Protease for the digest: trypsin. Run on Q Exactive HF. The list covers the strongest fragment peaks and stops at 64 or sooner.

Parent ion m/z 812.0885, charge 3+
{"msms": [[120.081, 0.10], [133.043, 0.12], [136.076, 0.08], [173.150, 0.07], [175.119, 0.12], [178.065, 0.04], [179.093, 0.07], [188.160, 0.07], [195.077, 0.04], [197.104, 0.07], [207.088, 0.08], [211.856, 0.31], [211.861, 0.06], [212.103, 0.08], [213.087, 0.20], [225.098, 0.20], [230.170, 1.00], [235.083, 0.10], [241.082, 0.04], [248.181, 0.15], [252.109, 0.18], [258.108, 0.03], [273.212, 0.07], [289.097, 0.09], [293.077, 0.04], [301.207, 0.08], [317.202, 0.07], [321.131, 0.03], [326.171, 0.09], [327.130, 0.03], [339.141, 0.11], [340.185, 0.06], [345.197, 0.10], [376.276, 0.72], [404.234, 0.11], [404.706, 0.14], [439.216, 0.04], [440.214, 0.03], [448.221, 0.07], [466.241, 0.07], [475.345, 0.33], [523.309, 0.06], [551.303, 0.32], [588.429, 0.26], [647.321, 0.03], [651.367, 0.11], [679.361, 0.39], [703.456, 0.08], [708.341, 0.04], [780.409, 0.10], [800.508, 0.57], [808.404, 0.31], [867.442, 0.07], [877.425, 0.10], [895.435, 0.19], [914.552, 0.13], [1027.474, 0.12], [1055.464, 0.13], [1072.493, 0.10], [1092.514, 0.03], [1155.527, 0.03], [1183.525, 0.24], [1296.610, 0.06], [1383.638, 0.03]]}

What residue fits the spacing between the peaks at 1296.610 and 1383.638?
gap=87.028; residue=serine (S); residue mass=87.032

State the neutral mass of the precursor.
Mass (neutral) 2433.244 Da, computed as (m/z − 1.00728) × 3.

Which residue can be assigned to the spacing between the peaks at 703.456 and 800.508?
The spacing of 97.052 matches proline (P), whose residue mass is 97.053.

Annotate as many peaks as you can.
| m/z | ion |
|---|---|
| 376.276 | y1 |
| 475.345 | y2 |
| 588.429 | y3 |
| 703.456 | y4 |
| 800.508 | y5 |
| 914.552 | y6 |
| 317.202 | b1 |
| 404.234 | b2 |
| 551.303 | b3 |
| 679.361 | b4 |
| 808.404 | b5 |
| 895.435 | b6 |
| 1055.464 | b7 |
| 1183.525 | b8 |
| 1296.610 | b9 |
| 1383.638 | b10 |
| 877.425 | b6-H2O |
| 523.309 | a3 |
| 651.367 | a4 |
| 780.409 | a5 |
| 867.442 | a6 |
| 1027.474 | a7 |
| 1155.527 | a8 |
| 197.104 | internal SH-CO |
| 207.088 | internal SH-H2O |
| 212.103 | internal NP |
| 213.087 | internal PD |
| 225.098 | internal SH |
| 252.109 | internal HN |
| 258.108 | internal QE |
| 289.097 | internal C[Carbamidomethyl]Q |
| 321.131 | internal SHN-H2O |
| 326.171 | internal PDI |
| 327.130 | internal NPD |
| 339.141 | internal SHN |
| 440.214 | internal NPDI |
| 466.241 | internal QISH |
| 120.081 | immonium F |
| 133.043 | immonium C(cam) |
| 230.170 | whole tag |

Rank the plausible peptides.
[TMT6plex]-SSFQESC[Carbamidomethyl]QISHNPDIVK[TMT6plex]
Estimated probability: 0.99

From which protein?
Cobl-like 1 (Cobll1, B1AZ26), residues 262 to 278.

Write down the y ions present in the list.
y1, y2, y3, y4, y5 and y6.

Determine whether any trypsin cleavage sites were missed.
It has none.

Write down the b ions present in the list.
b1, b2, b3, b4, b5, b6, b7, b8, b9 and b10.